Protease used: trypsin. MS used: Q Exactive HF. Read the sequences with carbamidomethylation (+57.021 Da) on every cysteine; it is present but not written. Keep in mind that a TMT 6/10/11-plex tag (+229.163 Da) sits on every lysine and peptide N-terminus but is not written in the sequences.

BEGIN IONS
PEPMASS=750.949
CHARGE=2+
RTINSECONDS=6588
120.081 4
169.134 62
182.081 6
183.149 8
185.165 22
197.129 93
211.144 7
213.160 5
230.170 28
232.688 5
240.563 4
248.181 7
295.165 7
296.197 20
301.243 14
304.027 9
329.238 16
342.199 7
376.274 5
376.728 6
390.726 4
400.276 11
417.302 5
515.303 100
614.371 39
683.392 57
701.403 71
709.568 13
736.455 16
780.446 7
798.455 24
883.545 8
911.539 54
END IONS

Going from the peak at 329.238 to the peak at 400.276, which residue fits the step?
Peak-to-peak difference 71.038; matches alanine (A), residue mass 71.037.

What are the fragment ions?
y1 +Y (182.081), y2 +L (295.165), b1 +V (329.238), b2 +A (400.276), b3 +D (515.303), b4 +V (614.371), b5 +S (701.403), b6 +P (798.455), b7 +I (911.539), b5-H2O (683.392), b6-H2O (780.446), a1 (301.243), a7 (883.545), int(PV-CO) (169.134), int(PI-CO) (183.149), int(VL-CO) (185.165), int(PV) (197.129), int(PI) (211.144), int(VL) (213.160), int(PVV) (296.197), intact tag (230.170)

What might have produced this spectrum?
  VADVSPIPVVLY [99%]